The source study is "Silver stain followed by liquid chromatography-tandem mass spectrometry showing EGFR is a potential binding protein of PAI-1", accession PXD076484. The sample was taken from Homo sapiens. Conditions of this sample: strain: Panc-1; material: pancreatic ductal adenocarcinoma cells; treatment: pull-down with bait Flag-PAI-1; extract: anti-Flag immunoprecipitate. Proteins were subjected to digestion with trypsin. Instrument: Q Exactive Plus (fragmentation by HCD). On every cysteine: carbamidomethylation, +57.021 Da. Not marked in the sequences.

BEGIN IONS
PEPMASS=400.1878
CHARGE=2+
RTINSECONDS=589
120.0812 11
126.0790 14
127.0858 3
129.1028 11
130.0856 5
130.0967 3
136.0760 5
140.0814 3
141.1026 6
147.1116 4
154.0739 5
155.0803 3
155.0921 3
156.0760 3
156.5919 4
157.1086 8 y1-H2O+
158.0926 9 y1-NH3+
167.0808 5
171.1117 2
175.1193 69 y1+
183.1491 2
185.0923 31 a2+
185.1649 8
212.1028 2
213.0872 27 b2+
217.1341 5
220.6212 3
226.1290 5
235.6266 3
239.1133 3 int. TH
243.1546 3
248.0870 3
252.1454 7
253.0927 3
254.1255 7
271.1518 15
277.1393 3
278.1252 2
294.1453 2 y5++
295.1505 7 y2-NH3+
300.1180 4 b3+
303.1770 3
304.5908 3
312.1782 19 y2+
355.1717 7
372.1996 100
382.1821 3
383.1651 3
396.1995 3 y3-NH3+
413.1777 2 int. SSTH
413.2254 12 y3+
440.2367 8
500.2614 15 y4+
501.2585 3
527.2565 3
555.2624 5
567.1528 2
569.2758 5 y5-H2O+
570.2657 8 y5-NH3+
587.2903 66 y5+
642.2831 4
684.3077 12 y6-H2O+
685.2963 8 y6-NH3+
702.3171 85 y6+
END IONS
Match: PDSSTHR [confident, 99%]
PTMs: none | Formula: C31H50N12O13 | Error: -1.2 ppm | Share of listed intensity explained: 57% | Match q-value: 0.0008 | Protein: Plasminogen activator inhibitor 1 (SERPINE1, P05121) | Location: 203-209 | Organism: Homo sapiens | Neutral mass: 798.361 Da | Peptide ends: one end was not made by the enzyme | Order taken from the database: none